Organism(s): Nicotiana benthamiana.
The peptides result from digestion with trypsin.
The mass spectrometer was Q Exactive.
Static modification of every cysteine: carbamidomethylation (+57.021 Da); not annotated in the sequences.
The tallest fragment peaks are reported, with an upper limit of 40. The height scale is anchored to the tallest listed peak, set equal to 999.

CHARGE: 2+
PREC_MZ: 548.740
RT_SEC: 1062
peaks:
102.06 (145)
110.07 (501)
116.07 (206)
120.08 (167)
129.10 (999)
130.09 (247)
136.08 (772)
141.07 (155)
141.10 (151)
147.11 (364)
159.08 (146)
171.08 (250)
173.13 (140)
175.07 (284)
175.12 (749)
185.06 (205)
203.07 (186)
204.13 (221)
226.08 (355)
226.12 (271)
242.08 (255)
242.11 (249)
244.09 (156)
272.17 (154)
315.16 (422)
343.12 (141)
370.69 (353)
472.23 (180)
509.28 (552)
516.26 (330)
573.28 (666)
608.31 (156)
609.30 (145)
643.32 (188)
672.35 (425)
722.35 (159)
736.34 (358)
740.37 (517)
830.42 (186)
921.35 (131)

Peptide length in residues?
Residue count: 10.

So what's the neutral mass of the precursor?
Applying (m/z − 1.00728) × 2 yields 1095.465 Da.

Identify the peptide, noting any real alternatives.
DSGTYGPM(+15.99)PR, 99%

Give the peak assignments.
175.12 y1 | 272.17 y2 | 516.26 y4 | 573.28 y5 | 736.34 y6 | 203.07 b2 | 509.28 y5-CH4SO | 672.35 y6-CH4SO | 830.42 y8-CH4SO | 185.06 b2-H2O | 242.08 b3-H2O | 343.12 b4-H2O | 175.07 a2 | 136.08 immonium Y

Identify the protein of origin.
prolycopene isomerase (LOC104243683, A0A1U7XZ18, Nicotiana sylvestris), residues 530 to 539; number of other genes with the same peptide: 2.